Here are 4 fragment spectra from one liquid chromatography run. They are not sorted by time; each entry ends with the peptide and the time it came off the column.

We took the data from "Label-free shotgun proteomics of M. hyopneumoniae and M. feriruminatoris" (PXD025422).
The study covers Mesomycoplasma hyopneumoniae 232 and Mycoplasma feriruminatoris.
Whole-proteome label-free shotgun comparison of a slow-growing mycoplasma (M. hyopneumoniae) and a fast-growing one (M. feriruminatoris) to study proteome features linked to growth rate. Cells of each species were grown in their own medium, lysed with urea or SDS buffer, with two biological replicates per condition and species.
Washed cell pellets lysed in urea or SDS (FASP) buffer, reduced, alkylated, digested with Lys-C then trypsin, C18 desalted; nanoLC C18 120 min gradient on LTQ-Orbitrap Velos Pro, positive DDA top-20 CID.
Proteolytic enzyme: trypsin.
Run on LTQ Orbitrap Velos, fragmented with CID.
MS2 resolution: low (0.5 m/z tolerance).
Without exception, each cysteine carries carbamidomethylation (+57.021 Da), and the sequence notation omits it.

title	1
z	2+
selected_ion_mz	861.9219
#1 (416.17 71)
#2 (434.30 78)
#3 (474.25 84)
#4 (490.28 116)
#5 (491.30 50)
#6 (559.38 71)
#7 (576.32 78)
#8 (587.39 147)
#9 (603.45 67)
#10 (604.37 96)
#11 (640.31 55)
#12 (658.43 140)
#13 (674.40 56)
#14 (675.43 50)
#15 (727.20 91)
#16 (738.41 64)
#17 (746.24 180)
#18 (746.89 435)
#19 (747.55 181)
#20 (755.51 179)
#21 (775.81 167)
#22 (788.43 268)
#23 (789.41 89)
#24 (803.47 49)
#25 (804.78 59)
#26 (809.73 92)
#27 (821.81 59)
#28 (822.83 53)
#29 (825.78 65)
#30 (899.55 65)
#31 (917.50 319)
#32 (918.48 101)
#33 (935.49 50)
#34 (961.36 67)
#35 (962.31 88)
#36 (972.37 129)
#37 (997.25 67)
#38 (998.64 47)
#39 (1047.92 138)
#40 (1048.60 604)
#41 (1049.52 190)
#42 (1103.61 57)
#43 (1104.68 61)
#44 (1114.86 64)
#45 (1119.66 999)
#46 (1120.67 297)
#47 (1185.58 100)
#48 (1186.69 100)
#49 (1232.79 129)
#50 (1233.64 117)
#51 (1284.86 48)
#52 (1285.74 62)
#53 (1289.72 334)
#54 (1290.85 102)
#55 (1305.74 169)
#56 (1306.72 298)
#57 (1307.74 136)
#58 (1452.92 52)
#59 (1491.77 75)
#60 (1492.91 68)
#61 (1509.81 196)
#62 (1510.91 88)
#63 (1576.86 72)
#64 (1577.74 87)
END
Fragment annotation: 1119.66 (y10) | 1048.60 (y9) | 1289.72 (y12) | 917.50 (y8) | 788.43 (y7 or b8-H2O) | 1509.81 (y14) | 755.51 (y14(2+)) | 587.39 (b6-NH3) | 658.43 (b7-NH3) | 1232.79 (y11) | 490.28 (y4) | 1290.85 (y12 isotope) | 604.37 (b6) | 727.20 (y13(2+)) | 1510.91 (y14 isotope) | 1577.74 (b15 isotope) | 474.25 (b5-NH3) | 576.32 (a6) | 434.30 (b4) | 1491.77 (y14-H2O) | 1576.86 (b15) | 416.17 (b4-H2O) | 1492.91 (y14-H2O isotope) | 603.45 (y5) | 899.55 (y8-H2O) | 1103.61 (b11-NH3) | 674.40 (y6) | 1452.92 (y13) | 935.49 (b9) | 491.30 (b5) | 675.43 (b7)
Peptide matches:
1) NVGYGIAMENALDEVK | 99%
tR = 85.1 min

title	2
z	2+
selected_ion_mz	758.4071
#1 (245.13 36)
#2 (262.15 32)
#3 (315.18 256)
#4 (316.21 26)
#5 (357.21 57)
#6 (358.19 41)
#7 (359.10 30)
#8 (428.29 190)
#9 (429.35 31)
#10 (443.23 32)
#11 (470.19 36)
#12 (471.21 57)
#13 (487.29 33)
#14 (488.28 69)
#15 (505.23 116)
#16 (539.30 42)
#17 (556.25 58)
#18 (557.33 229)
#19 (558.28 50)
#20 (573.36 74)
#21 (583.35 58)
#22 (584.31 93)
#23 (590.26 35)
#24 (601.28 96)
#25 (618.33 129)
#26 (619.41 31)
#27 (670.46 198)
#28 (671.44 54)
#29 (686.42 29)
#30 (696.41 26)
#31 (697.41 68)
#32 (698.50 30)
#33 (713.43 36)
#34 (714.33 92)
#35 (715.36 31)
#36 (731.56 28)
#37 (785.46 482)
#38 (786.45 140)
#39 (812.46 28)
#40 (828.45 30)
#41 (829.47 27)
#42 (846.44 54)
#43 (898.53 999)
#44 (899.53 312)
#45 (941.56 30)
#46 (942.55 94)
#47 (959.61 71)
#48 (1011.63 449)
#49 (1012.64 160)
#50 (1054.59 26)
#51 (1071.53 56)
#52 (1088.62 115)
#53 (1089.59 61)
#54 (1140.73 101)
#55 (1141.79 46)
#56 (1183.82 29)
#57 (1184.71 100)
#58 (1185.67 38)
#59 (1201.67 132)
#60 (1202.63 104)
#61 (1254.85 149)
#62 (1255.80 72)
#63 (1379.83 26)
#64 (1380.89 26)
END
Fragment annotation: 898.53 (y8) | 785.46 (y7) | 1011.63 (y9) | 899.53 (y8 isotope) | 315.18 (y3) | 557.33 (y5) | 670.46 (y6) | 428.29 (y4) | 1012.64 (y9 isotope) | 1254.85 (y11) | 786.45 (y7 isotope) | 1201.67 (b10) | 618.33 (b5) | 505.23 (b4) | 1088.62 (b9) | 1202.63 (b10 isotope) | 1140.73 (y10) | 1184.71 (b10-NH3) | 601.28 (b5-NH3) | 942.55 (b8-NH3) | 714.33 (b6-NH3) | 1255.80 (y11 isotope) | 959.61 (b8) | 488.28 (b4-NH3) | 1089.59 (b9 isotope) | 1071.53 (b9-NH3) | 846.44 (b7) | 671.44 (y6 isotope) | 558.28 (y5 isotope) | 1141.79 (y10 isotope) | 539.30 (y5-H2O) | 1185.67 (b10-NH3 isotope) | 245.13 (b2-NH3) | 713.43 (b6-H2O) | 590.26 (a5) | 487.29 (b4-H2O) | 262.15 (b2) | 619.41 (b5 isotope) | 429.35 (y4 isotope) | 715.36 (b6-NH3 isotope) | 828.45 (b7-H2O) | 941.56 (b8-H2O)
Peptide matches:
1) FNNEILDIELPAK | 99%
tR = 86.9 min

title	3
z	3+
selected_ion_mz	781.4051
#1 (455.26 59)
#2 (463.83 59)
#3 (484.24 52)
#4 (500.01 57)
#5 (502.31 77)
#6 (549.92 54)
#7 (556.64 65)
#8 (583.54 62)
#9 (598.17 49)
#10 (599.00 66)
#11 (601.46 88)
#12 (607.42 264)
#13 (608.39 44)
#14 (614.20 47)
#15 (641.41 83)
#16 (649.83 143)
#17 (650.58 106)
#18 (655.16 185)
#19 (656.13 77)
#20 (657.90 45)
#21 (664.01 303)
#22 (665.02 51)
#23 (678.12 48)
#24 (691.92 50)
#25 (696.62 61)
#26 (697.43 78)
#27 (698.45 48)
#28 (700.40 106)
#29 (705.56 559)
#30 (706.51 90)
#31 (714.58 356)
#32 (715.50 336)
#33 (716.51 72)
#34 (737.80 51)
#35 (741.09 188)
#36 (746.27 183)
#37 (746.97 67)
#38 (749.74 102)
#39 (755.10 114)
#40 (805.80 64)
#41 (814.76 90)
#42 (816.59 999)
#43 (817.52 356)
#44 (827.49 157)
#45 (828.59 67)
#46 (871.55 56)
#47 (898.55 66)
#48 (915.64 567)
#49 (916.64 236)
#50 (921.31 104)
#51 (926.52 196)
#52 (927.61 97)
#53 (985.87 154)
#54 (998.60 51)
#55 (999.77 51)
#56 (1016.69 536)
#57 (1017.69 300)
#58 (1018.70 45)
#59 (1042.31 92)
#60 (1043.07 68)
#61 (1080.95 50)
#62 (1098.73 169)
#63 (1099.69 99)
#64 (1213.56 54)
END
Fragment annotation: 816.59 (y7) | 915.64 (y8) | 705.56 (b13-H2O(2+)) | 1016.69 (y9) | 714.58 (b13(2+)) | 817.52 (y7 isotope) | 715.50 (y6) | 664.01 (b12(2+)) | 1017.69 (y9 isotope) | 607.42 (b11(2+)) | 916.64 (y8 isotope) | 926.52 (b8) | 1098.73 (b20(2+) or b10) | 827.49 (b7) | 985.87 (b18(2+)) | 755.10 (b14-H2O(2+)) | 921.31 (b17(2+)) | 749.74 (y14-H2O(2+)) | 927.61 (b8 isotope) | 1042.31 (b19(2+)) | 814.76 (b15(2+)) | 601.46 (y5) | 716.51 (y6 isotope) | 828.59 (b7 isotope) | 583.54 (y5-H2O) | 463.83 (b8(2+)) | 871.55 (b16(2+)) | 1213.56 (b11) | 549.92 (b10(2+))
Peptide matches:
1) YGNNHQIVGDDLTVTNVEILK | 99%
tR = 77.5 min

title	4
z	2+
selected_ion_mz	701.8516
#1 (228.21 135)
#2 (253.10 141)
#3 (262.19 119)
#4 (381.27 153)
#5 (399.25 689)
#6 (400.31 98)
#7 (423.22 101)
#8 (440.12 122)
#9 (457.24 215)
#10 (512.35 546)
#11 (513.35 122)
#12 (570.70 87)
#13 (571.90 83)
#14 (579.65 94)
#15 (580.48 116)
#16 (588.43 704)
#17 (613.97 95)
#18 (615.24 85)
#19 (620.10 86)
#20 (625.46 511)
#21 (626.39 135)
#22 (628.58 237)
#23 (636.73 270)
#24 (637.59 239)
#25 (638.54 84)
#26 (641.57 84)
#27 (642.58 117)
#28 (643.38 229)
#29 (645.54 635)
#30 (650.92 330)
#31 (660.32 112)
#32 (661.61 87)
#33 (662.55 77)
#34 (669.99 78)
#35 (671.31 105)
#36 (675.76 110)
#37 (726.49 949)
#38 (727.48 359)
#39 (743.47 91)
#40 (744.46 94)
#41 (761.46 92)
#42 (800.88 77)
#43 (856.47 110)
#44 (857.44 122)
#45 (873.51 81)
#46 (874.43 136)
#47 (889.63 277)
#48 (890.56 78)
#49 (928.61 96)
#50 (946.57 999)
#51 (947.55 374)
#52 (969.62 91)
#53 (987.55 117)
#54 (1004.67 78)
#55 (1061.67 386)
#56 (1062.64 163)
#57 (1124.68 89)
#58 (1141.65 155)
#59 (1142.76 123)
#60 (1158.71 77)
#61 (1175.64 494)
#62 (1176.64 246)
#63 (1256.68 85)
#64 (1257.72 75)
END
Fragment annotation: 946.57 (y8) | 726.49 (y6) | 588.43 (y10(2+)) | 399.25 (y3) | 645.54 (y11(2+)) | 512.35 (y4) | 625.46 (y5) | 1175.64 (y10) | 1061.67 (y9) | 947.55 (y8 isotope) | 727.48 (y6 isotope) | 889.63 (y7) | 1176.64 (y10 isotope) | 457.24 (b4) | 1062.64 (y9 isotope) | 1141.65 (b10) | 381.27 (y3-H2O) | 874.43 (b8-NH3) | 228.21 (b2) | 626.39 (y5 isotope) | 1142.76 (b10 isotope) | 513.35 (y4 isotope) | 262.19 (y2) | 987.55 (b9-NH3) | 660.32 (b6-NH3) | 400.31 (y3 isotope) | 928.61 (y8-H2O) | 761.46 (b7-NH3) | 1124.68 (b10-NH3) | 1256.68 (b11) | 873.51 (b8-H2O) | 1004.67 (b9) | 890.56 (y7 isotope) | 1158.71 (y10-NH3) | 1257.72 (b11 isotope)
Peptide matches:
1) LNNDGYTLIHDK | 99%
tR = 47.3 min